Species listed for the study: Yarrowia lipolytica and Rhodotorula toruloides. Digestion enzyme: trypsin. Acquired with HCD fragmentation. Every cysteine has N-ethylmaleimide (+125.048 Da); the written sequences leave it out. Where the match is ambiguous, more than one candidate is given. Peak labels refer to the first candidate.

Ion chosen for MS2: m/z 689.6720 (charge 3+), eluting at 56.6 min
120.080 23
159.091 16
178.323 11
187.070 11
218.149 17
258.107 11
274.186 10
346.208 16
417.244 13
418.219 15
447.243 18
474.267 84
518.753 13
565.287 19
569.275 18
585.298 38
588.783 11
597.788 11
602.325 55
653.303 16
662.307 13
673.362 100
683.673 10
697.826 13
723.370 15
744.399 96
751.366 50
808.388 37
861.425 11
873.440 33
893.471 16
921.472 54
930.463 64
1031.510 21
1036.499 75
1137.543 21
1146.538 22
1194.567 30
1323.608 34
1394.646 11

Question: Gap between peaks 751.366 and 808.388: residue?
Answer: The spacing of 57.022 matches glycine (G), whose residue mass is 57.021.

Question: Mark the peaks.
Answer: 218.149 y2, 346.208 y3, 417.244 y4, 474.267 y5, 602.325 y6, 673.362 y7, 744.399 y8, 873.440 y9, 930.463 y10, 1031.510 y11, 1146.538 y12, 418.219 b3, 565.287 b4, 751.366 b5, 808.388 b6, 921.472 b7, 1036.499 b8, 518.753 b8^2, 1137.543 b9, 569.275 b9^2, 1194.567 b10, 597.788 b10^2, 1323.608 b11, 662.307 b11^2, 1394.646 b12, 697.826 b12^2, 585.298 y6-NH3, 588.783 b10-H2O^2, 653.303 b11-H2O^2, 723.370 a5, 893.471 a7, 683.673 precursor-H2O^3, 187.070 GE internal, 258.107 GEA internal, 120.080 imm. F, 159.091 imm. W

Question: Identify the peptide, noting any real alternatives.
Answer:
1. FNRFWGLDTGEAAQGAQAK [99%]

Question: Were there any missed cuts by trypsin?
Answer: Missed after R3; count 1.